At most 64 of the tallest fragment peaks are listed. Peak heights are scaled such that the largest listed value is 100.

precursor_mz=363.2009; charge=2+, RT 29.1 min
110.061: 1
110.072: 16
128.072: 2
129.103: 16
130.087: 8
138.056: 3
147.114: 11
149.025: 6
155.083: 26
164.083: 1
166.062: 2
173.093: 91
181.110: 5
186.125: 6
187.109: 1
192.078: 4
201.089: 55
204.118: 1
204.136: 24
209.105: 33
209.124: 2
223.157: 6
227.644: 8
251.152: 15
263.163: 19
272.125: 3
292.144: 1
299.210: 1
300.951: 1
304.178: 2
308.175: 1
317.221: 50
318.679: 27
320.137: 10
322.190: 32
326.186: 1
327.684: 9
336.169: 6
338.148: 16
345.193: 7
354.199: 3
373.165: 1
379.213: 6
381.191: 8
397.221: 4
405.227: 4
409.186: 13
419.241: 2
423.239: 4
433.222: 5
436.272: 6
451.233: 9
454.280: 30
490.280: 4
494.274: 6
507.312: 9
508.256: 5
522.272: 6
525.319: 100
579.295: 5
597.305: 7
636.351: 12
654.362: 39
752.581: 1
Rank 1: AEAHLGK
Estimated probability: 0.99
Mods: none | Molecular formula: C31H52N10O10 | Calculated monoisotopic mass: 724.3868 Da | Precursor mass error: +0.6 ppm | Protein: Adenosylhomocysteinase (AHCY, P23526) | Position in protein: 395-401 | Organism: Homo sapiens | Residues whose order the peaks leave open: none
What each peak is: y5 = 525.32, a2 = 173.09, b2 = 201.09, y3 = 317.22, y6 = 654.36, internal AH = 209.11, internal AHL = 322.19, y4 = 454.28, y6-H2O²⁺ = 318.68, y2 = 204.14, y5²⁺ = 263.16, y1-H2O = 129.10, internal EAH = 338.15, imm H = 110.07, internal HL = 251.15, b4 = 409.19, y6-H2O = 636.35, y1 = 147.11, internal EAH-H2O = 320.14, y6²⁺ = 327.68, internal EAHL = 451.23, a4 = 381.19, y1-NH3 = 130.09, y4²⁺ = 227.64, internal AHLG = 379.21, a5 = 494.27, b5 = 522.27, internal HL-CO = 223.16, y4-H2O = 436.27, y2-H2O = 186.13, b6 = 579.30, internal AH-CO = 181.11, prec-H2O²⁺ = 354.20, b3 = 272.13, y3-H2O = 299.21, internal HLG = 308.18, y2-NH3 = 187.11

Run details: The sample comes from Homo sapiens. The technique used to fragment the peptides was HCD.